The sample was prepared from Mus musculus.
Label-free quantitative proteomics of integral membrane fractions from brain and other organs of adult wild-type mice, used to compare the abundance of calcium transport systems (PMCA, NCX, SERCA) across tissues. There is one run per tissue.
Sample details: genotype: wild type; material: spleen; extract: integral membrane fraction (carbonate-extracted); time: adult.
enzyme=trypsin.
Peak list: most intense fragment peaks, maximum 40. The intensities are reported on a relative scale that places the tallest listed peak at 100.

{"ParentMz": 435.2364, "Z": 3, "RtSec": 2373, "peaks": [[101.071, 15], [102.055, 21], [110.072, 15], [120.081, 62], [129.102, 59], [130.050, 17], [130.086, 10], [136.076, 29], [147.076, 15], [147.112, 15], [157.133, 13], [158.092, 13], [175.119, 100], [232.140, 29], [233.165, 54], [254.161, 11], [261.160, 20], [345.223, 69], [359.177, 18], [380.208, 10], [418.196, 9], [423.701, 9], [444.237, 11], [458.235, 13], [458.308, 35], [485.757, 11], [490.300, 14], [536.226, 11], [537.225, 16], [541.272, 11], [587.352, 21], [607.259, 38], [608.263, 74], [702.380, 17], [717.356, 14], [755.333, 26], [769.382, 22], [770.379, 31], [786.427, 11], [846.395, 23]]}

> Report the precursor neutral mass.
Applying (m/z − 1.00728) × 3 yields 1302.687 Da.

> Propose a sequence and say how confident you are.
* RKESTDEILGR - high, 98%

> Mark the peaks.
ion	m/z
E immonium	102.055
y1-NH3	158.092
y1	175.119
y2	232.140
y3	345.223
b6++	359.177
b7++	423.701
y4	458.308
y5	587.352
y6	702.380
b6	717.356
b7	846.395

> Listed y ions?
y1, y2, y3, y4, y5 and y6.